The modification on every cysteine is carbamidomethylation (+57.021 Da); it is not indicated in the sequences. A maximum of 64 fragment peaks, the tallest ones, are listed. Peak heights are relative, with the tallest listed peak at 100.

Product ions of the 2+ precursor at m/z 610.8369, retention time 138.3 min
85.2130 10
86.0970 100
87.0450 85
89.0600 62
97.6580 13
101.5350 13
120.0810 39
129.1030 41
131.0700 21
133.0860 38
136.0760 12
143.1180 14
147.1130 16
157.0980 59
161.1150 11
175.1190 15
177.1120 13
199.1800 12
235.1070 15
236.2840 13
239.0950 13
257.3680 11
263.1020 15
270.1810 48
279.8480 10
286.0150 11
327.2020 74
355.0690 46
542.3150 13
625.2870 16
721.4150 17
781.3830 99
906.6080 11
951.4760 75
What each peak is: {"175.12": "y(1)", "625.29": "y(5)", "781.38": "y(7)", "157.10": "b(1)", "270.18": "b(2)", "327.20": "b(3)", "129.10": "a(1)", "235.11": "FS internal", "263.10": "DF internal", "86.10": "Imm-L/I", "120.08": "Imm-F"}
Rank 1: (carb)-LLGLGVTDFSR
Match probability: 85%
Alternatives: anything else (confidence 15%)
Formula: C54H89N15O17 | Calculated mass: 1219.6561 Da | Precursor mass error: +2.6 ppm | Species: Rattus norvegicus

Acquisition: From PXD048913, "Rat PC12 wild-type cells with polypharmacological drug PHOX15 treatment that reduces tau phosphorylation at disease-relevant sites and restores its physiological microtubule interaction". Organism of origin: Rattus norvegicus. Digestion enzyme: trypsin. Instrument | Q Exactive.